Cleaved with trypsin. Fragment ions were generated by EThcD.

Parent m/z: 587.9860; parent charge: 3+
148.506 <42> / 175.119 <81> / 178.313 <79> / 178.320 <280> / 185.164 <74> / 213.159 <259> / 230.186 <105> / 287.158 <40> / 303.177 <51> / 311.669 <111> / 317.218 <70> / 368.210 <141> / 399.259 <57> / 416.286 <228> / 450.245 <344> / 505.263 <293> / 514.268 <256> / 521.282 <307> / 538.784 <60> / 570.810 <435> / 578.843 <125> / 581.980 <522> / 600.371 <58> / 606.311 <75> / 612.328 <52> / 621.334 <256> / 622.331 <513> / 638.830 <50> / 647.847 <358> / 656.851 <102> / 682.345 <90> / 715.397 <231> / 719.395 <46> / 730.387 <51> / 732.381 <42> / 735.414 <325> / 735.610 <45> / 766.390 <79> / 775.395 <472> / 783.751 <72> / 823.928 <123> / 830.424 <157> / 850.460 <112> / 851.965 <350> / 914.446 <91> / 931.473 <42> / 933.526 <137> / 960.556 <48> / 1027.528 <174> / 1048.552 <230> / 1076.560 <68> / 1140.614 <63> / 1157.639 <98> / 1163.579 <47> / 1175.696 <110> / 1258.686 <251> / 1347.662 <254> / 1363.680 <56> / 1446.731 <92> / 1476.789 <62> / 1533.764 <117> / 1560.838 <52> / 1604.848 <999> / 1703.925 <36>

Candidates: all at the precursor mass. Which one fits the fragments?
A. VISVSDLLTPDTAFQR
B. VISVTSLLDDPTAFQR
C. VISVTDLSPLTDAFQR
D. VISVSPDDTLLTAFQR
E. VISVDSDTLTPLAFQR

Option D, VISVSPDDTLLTAFQR.

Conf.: confident
Fragment matches:
175.119	y(1)+
303.177	y(2)+
450.245	y(3)+
521.282	y(4)+
622.331	y(5)+
311.669	y(5)++
735.414	y(6)+
368.210	y(6)++
638.830	y(11)++
1363.680	y(12)+
682.345	y(12)++
775.395	y(14)++
287.158	z(2)+
505.263	z(4)+
606.311	z(5)+
719.395	z(6)+
933.526	z(8)+
1048.552	z(9)+
1163.579	z(10)+
1347.662	z(12)+
1446.731	z(13)+
1533.764	z(14)+
823.928	z(15)++
213.159	b(2)+
399.259	b(4)+
914.446	b(9)+
1027.528	b(10)+
1140.614	b(11)+
230.186	c(2)+
317.218	c(3)+
416.286	c(4)+
600.371	c(6)+
715.397	c(7)+
830.424	c(8)+
931.473	c(9)+
1157.639	c(11)+
1258.686	c(12)+
1476.789	c(14)+
1604.848	c(15)+
766.390	y(14)-H2O++
185.164	a(2)+
581.980	p-H2O+++